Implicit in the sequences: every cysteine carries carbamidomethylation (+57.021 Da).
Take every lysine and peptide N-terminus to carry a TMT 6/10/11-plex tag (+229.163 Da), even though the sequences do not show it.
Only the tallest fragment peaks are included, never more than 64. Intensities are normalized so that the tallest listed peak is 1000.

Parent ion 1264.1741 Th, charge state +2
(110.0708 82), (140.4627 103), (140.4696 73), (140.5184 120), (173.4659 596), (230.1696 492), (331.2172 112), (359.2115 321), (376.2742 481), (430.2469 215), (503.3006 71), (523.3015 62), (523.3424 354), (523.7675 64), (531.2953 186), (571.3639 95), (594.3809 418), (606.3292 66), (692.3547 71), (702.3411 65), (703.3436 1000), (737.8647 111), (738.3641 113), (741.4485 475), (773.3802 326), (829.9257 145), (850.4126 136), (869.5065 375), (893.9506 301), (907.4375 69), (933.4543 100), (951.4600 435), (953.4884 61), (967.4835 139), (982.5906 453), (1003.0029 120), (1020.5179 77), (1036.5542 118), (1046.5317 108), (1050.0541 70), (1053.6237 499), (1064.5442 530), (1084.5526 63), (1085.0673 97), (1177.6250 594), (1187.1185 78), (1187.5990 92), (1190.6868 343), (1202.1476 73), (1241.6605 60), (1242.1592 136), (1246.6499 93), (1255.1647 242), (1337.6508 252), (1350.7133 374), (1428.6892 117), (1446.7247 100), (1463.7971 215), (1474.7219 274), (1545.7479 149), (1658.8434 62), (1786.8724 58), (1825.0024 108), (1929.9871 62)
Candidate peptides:
* EATGDFTLLCHALQFAFK | 99%
Mods: only the fixed ones
Chemical formula: C111[13C]8H181N25[15N]2O31S
Precursor mass error: -0.4 ppm
Cleavages seen: 16 of 17
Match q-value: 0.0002
Protein: Fructose-1,6-bisphosphatase (CTHT_0042460, G0SAJ0)
Protein's organism: Chaetomium thermophilum
Residues whose order the peaks leave open: G4-D5
Peaks accounted for:
y1 376.27
y2 523.34
y3 594.38
y4 741.45
y5 869.51
y6 982.59
y7 1053.62
y8 1190.69
y9 1350.71
y10 1463.80
y13 1825.00
y17(2+) 1085.07
b1 359.21
b2 430.25
b3 531.30
b5 703.34
b6 850.41
b7 951.46
b8 1064.54
b9 1177.63
b10 1337.65
b11 1474.72
b11(2+) 737.86
b12 1545.75
b12(2+) 773.38
b13 1658.84
b13(2+) 829.93
b14(2+) 893.95
b15(2+) 967.48
b16(2+) 1003.00
b7-H2O 933.45
b8-H2O 1046.53
a1 331.22
a3 503.30
a8 1036.55
a11 1446.72
prec-H2O(2+) 1255.16
Imm-H 110.07
whole tag 230.17
b11(2+) M+1 738.36

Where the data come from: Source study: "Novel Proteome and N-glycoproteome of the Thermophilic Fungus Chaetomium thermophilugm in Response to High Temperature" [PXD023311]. The sample derives from Thermochaetoides thermophila. Conditions of this sample: strain: CGMCC 3.17990; material: mycelium; medium: CCM medium; time: 3 days growth; temperature: 30, 50 and 55 °C mixed in one TMT set; fraction: 3. Proteins were proteolysed with trypsin. The instrument was Q Exactive Plus, and the fragmentation method was HCD.